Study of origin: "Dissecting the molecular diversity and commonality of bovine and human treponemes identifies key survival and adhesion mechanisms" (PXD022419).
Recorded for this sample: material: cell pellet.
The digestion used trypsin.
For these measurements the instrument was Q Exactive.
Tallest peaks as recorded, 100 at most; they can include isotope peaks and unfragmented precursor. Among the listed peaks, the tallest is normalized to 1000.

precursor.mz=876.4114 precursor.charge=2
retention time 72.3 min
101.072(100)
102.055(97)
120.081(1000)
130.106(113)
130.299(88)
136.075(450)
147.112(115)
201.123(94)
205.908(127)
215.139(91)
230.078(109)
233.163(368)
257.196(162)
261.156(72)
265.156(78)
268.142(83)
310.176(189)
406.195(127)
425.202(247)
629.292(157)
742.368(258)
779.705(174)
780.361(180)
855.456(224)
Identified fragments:
147.11  y1
310.18  y2
425.20  y3
629.29  y5
742.37  y6
855.46  y7
261.16  b2
233.16  a2
406.20  YEI internal
102.06  imm E
120.08  imm F
136.08  imm Y
Proposed peptide: LFNDDYEIIGFDYK, confident
Modifications: none | Elemental formula: C83H114N16O26 | Explained intensity: 70% | Bonds covered: 7 of 13 | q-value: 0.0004 | Protein match: Hydrolase (HMPREF9195_00733, A0AA87TFE1) | Residues: 24-37